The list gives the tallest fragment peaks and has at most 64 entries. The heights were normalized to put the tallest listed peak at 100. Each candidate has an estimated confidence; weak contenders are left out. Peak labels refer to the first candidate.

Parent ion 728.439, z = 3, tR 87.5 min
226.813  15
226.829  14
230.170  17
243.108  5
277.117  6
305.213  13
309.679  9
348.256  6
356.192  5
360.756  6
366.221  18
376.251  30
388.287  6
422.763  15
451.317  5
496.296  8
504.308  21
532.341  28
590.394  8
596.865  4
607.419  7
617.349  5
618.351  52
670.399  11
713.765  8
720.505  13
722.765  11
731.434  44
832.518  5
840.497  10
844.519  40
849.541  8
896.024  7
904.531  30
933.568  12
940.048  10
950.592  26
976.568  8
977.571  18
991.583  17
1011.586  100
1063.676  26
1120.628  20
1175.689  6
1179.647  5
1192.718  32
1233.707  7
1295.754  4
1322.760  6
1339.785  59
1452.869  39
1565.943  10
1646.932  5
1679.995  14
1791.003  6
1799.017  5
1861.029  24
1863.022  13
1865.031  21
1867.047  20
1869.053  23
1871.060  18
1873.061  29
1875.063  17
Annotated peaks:
607.419	y2
720.505	y3
360.756	y3^2
849.541	y4
950.592	y5
1063.676	y6
532.341	y6^2
1192.718	y7
596.865	y7^2
1339.785	y8
670.399	y8^2
1452.869	y9
1565.943	y10
1679.995	y11
840.497	y11^2
904.531	y12^2
376.251	b1
504.308	b2
618.351	b3
731.434	b4
844.519	b5
991.583	b6
1120.628	b7
1233.707	b8
590.394	y2-17
832.518	y4-17
933.568	y5-17
1175.689	y7-17
1322.760	y8-17
896.024	y12-17^2
348.256	a1
722.765	precursor-17^3
243.108	int. QN
277.117	int. FE
356.192	int. QNL
305.213	whole tag
Proposed peptide: [+304.2071]-AQNLLFEITELK[+304.2071]R
Assignment confidence: high
Elemental formula: C87[13C]14H169N21[15N]4O27
Matched intensity: 59%
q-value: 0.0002
Protein: Predicted exonuclease of the beta-lactamase family (Bd2036, Q6MLH4)
Location: 246-258
Taxon: Bdellovibrio bacteriovorus
Precursor neutral mass: 2182.295 Da

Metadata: This sample is of Bdellovibrio bacteriovorus HD100 origin. Sample conditions: strain: HD100 and K-12 MG1655; material: cell pellet; genotype: wild type; medium: Ca/HEPES buffer. The digest was prepared with trypsin. Analysis was carried out on Orbitrap Fusion Lumos.